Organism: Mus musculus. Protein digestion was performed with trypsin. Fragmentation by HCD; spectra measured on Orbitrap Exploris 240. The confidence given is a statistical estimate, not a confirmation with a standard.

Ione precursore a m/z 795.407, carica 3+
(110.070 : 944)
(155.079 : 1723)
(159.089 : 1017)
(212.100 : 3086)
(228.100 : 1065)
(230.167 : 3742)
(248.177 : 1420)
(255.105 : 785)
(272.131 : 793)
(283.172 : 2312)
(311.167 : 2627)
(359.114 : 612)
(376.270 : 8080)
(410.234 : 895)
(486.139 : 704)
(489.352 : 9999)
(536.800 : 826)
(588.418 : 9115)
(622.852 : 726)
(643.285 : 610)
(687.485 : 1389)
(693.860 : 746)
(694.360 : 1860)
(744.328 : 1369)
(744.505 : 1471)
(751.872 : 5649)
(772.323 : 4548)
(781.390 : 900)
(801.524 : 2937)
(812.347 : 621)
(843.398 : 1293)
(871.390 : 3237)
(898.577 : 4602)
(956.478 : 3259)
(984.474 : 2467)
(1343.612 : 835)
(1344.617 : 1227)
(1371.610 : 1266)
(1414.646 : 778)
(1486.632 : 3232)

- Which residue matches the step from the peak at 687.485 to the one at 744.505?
  Taking the difference yields 57.020, in agreement with glycine (G), residue mass 57.021.

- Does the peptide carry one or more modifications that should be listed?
  Yes. Mods: a TMT 6/10/11-plex tag on K20.

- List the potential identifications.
  DRWGQEVISGNEDPGGVVLK[TMT6plex]
Probability: 0.99

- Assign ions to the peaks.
  155.079: int(PG), 159.089: imm(W), 212.100: int(PGG), 230.167: cleaved tag, 255.105: b2-NH3, 272.131: b2, 311.167: int(PGGV), 359.114: int(NED), 376.270: y1, 410.234: int(PGGVV), 489.352: y2, 588.418: y3, 643.285: b5, 687.485: y4, 744.328: a6, 744.505: y5, 772.323: b6, 801.524: y6, 812.347: b15-NH3++, 843.398: a7, 871.390: b7, 898.577: y7, 956.478: a8, 984.474: b8, 1343.612: a12, 1344.617: a12 iso1, 1371.610: b12, 1486.632: b13

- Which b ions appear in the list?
  b2, b5, b6, b7, b8, b12 and b13.